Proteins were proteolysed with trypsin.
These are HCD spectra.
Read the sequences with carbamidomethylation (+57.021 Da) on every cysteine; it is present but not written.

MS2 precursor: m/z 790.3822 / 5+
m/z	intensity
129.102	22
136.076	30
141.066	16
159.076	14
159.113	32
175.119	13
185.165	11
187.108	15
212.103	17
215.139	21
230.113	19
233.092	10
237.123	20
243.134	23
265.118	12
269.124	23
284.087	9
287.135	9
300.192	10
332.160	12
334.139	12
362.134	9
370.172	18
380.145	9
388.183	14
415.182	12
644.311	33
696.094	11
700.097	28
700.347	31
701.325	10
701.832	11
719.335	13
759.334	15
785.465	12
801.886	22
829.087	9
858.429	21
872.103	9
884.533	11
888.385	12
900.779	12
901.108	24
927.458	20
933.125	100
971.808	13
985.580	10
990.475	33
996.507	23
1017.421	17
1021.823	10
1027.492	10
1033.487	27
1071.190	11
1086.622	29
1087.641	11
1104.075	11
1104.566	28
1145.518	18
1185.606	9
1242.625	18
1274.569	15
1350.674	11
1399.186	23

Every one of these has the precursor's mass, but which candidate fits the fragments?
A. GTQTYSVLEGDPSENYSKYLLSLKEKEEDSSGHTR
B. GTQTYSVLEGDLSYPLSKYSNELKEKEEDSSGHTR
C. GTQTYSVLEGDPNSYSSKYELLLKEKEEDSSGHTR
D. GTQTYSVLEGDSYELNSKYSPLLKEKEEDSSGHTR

A.

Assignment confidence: confident
Identified fragments: immonium Y 136.08, b2-H2O 141.07, b2 159.08, internal SV-CO 159.11, y1 175.12, internal SV 187.11, internal TQ-H2O 212.10, internal LE-CO 215.14, internal TQ 230.11, internal TY-CO 237.12, internal LE 243.13, internal TY 265.12, b3-H2O 269.12, b3 287.14, internal SVL 300.19, b4-H2O 370.17, b4 388.18, internal LEGD 415.18, y6 644.31, y12²⁺ 701.83, b7-H2O 719.34, y7 759.33, y14²⁺ 801.89, y15²⁺ 858.43, y8 888.39, y23³⁺ 900.78, y23³⁺ 13C 901.11, y24³⁺ 933.13, y26³⁺ 990.48, y17²⁺ 996.51, y9 1017.42, y27³⁺ 1033.49, y28³⁺ 1071.19, y19²⁺ 1104.08, y10 1145.52, y20²⁺ 1185.61, y21²⁺ 1242.63, y11 1274.57, y23²⁺ 1350.67, y24²⁺ 1399.19